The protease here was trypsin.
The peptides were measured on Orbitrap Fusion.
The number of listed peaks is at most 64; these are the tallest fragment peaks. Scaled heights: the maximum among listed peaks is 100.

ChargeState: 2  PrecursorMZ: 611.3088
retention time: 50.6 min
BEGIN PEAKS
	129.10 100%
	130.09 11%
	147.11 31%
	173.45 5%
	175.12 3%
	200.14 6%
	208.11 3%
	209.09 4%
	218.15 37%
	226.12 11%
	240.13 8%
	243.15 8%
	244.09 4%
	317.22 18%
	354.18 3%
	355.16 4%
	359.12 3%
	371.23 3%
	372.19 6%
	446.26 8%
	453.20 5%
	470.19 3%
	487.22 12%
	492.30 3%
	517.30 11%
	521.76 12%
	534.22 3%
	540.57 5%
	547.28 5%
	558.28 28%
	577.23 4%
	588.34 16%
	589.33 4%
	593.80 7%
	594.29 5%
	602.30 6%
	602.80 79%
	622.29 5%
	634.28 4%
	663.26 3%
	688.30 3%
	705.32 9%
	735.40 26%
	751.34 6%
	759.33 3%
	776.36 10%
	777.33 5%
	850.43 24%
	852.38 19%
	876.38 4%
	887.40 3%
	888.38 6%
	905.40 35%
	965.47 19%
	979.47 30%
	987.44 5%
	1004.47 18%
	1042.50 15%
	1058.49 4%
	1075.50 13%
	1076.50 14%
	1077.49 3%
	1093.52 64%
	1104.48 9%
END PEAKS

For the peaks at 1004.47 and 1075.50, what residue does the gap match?
The peaks are 71.03 apart, matching alanine (A) with residue mass 71.04.

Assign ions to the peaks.
y1 (147.11), y2 (218.15), y3 (317.22), y4 (446.26), y5 (517.30), y6 (588.34), y7 (735.40), y8 (850.43), y9 (979.47), y10 (1093.52), b2 (243.15), b3 (372.19), b4 (487.22), b5 (634.28), b6 (705.32), b7 (776.36), b8 (905.40), b8++ (453.20), b9 (1004.47), b10 (1075.50), y1-H2O (129.10), y1-NH3 (130.09), y2-H2O (200.14), b2-NH3 (226.12), b3-H2O (354.18), b3-NH3 (355.16), b4-NH3 (470.19), b6-NH3 (688.30), b7-NH3 (759.33), b8-NH3 (888.38), b9-NH3 (987.44), p-H2O++ (602.30), p-NH3++ (602.80), int. NE (244.09), int. NED (359.12), b10 13C (1076.50)

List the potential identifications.
KNEDFAAEVAK, probability 0.99